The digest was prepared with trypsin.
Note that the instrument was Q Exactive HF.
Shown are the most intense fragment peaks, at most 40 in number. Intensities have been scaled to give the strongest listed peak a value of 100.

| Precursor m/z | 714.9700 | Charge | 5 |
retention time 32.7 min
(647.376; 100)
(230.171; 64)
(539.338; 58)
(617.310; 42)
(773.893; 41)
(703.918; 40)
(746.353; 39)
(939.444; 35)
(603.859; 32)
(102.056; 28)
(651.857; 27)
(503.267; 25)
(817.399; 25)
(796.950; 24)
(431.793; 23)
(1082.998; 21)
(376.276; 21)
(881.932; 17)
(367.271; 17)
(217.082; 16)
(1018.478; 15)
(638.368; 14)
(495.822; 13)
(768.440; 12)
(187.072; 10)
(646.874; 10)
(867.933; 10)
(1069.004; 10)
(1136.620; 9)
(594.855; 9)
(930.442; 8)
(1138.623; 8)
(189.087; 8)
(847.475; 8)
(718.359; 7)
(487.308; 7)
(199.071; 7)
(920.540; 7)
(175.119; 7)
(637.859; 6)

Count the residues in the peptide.
The peptide is 24 residues long.

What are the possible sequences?
1. (tmt)-SGENEAQK(tmt)EDSEDTGELSESQEK(tmt)K(tmt) (confidence 0.99)

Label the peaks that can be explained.
y1 +K(tmt) (376.276); y2^2 +K(tmt) (367.271); y3^2 +E (431.793); y4^2 +Q (495.822); y5^2 +S (539.338); y6^2 +E (603.859); y7^2 +S (647.376); y8^2 +L (703.918); y9^2 +E (768.440); y10^2 +G (796.950); y11^2 +T (847.475); b3 +(tmt)-SGE (503.267); b4 +N (617.310); b5 +E (746.353); b8^2 +AQK(tmt) (651.857); b10^2 +ED (773.893); b12^2 +SE (881.932); b13^2 +D (939.444); b15^2 +TG (1018.478); b16^2 +E (1082.998); y4-NH3^2 (487.308); y6-H2O^2 (594.855); y7-H2O^2 (638.368); b13-H2O^2 (930.442); a5 (718.359); int. GE (187.072); int. SE-CO (189.087); int. SE-H2O (199.071); int. SE (217.082); Imm-E (102.056); tag ion (230.171)